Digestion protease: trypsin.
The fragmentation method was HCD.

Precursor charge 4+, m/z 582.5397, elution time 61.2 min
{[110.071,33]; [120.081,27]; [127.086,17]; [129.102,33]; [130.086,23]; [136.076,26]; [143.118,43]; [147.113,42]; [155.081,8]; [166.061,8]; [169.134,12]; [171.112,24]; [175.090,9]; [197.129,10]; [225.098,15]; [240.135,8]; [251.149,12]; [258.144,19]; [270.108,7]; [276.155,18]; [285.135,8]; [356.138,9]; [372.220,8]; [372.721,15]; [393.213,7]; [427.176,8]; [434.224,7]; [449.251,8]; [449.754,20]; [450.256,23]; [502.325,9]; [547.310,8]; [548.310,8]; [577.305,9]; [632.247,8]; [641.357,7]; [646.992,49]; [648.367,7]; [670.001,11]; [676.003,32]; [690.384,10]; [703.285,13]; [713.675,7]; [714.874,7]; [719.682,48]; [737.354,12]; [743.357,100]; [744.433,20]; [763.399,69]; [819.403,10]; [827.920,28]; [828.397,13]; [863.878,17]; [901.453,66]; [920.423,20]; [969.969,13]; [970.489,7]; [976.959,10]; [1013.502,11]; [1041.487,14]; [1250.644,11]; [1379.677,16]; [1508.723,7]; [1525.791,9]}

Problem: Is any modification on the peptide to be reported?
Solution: No modifications to list.

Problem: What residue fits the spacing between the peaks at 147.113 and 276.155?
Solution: The step is 129.042; glutamate (E) has residue mass 129.043 and matches it.

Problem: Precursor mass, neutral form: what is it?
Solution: A neutral mass of 2326.130 Da follows from (m/z − 1.00728) × 4.

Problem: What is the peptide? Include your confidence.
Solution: VAMSHFEPSEYIRYDLLEK
How sure: 99%
Close rivals: n/a

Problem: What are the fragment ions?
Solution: imm. H at 110.071, imm. F at 120.081, y1-H2O at 129.102, y1-NH3 at 130.086, imm. Y at 136.076, a2 at 143.118, y1 at 147.113, b2 at 171.112, int SH at 225.098, y2-H2O at 258.144, y2 at 276.155, int HF at 285.135, int MSH at 356.138, int AMSH at 427.176, y4 at 502.325, y15^3+ at 646.992, y16^3+ at 676.003, y11^2+ at 714.874, y17^3+ at 719.682, y18^3+ at 743.357, y12^2+ at 763.399, y13-NH3^2+ at 819.403, y13^2+ at 827.920, y14^2+ at 901.453, y16^2+ at 1013.502, y12 at 1525.791